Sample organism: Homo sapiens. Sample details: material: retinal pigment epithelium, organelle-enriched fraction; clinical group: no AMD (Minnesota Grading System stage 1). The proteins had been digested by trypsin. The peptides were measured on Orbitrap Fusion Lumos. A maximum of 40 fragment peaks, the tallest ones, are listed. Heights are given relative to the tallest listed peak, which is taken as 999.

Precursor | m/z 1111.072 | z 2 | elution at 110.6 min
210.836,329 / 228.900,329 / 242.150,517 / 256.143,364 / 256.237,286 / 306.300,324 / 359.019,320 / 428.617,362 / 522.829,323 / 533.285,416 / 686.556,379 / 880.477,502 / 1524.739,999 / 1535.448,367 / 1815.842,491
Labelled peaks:
533.285	y(4)
880.477	y(7)
1524.739	y(14)
242.150	b(3)
Putative IDs: {"GAIVDQLGGDLNSTPLHWATR": "60%"}